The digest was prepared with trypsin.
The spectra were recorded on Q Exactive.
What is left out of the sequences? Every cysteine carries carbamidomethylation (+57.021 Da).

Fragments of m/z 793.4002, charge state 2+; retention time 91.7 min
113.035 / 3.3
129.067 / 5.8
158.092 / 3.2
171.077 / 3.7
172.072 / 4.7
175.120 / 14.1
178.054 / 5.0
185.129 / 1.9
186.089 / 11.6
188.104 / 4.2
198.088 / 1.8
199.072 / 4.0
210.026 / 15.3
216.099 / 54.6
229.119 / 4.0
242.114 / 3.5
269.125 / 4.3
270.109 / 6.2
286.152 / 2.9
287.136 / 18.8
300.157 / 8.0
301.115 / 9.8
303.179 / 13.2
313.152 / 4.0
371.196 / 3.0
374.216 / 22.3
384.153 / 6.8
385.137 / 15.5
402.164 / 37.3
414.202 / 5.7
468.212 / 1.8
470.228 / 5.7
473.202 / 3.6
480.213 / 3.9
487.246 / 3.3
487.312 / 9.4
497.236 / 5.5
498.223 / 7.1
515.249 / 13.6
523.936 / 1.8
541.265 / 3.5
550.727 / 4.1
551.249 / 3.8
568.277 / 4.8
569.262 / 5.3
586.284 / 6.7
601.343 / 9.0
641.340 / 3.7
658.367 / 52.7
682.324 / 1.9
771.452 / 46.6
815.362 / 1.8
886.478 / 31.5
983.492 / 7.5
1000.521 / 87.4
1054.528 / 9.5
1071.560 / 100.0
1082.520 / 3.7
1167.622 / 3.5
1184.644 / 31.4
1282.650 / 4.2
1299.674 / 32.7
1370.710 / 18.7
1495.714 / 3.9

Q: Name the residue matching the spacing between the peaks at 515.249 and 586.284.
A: Delta = 71.035; match: alanine (A) (residue mass 71.037).

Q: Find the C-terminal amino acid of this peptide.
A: Arginine [R].

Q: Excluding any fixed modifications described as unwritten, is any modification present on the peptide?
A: Negative.

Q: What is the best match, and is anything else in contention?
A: TNADLANDLGNLAQR [99%]

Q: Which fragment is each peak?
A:
158.092	y1-NH3
172.072	int(GN)
175.120	y1
185.129	int(LA)
186.089	int(NA)
188.104	a2
198.088	b2-H2O
199.072	b2-NH3
216.099	b2
229.119	int(DL)
269.125	b3-H2O
270.109	b3-NH3
286.152	y2-NH3
287.136	b3
300.157	int(ADL)
301.115	int(NAD)
303.179	y2
371.196	int(ADLA)
374.216	y3
384.153	b4-H2O
385.137	b4-NH3
402.164	b4
414.202	int(NADL)
497.236	b5-H2O
498.223	b5-NH3
515.249	b5
568.277	b6-H2O
569.262	b6-NH3
586.284	b6
601.343	y5
641.340	y6-NH3
658.367	y6
682.324	b7-H2O
771.452	y7
815.362	b8
886.478	y8
983.492	y9-NH3
1000.521	y9
1054.528	y10-NH3
1071.560	y10
1167.622	y11-NH3
1184.644	y11
1282.650	y12-NH3
1299.674	y12
1370.710	y13

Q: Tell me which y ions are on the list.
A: y1, y2, y3, y5, y6, y7, y8, y9, y10, y11, y12 and y13.

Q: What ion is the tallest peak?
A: m/z 1071.560 is labelled y10, which refers to the last 10 residues (ANDLGNLAQR), charge 1+.

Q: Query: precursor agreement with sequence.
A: Calculation gives m/z 793.4001, hence an error of +0.2 ppm.